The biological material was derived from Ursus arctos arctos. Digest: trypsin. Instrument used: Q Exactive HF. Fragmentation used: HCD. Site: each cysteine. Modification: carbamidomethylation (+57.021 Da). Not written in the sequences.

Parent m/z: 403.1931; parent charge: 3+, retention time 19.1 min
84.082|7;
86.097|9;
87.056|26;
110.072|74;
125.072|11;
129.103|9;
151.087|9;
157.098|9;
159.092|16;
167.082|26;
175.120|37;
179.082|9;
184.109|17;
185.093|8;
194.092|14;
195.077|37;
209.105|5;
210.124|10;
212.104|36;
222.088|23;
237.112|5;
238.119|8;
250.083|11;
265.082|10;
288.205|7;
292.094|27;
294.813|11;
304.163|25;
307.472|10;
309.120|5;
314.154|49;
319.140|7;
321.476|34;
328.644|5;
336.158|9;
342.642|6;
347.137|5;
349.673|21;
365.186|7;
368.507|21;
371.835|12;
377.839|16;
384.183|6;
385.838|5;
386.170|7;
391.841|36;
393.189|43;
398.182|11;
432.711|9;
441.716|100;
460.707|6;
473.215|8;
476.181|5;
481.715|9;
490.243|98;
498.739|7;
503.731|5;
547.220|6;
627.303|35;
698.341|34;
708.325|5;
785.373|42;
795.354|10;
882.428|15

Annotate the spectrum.
175.120 -> y1, 304.163 -> y2, 490.243 -> y3, 627.303 -> y4, 314.154 -> y4^2, 698.341 -> y5, 349.673 -> y5^2, 785.373 -> y6, 393.189 -> y6^2, 882.428 -> y7, 441.716 -> y7^2, 294.813 -> y7^3, 498.739 -> y8^2, 212.104 -> b2, 473.215 -> y3-17, 237.112 -> y3-17^2, 384.183 -> y6-18^2, 432.711 -> y7-18^2, 194.092 -> b2-18, 195.077 -> b2-17, 309.120 -> b3-17, 87.056 -> a1, 184.109 -> a2, 157.098 -> internal PS-28, 167.082 -> internal PS-18, 185.093 -> internal PS, 209.105 -> internal AH, 110.072 -> Imm-H, 159.092 -> Imm-W

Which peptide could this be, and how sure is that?
NPNPSAHWER, 0.99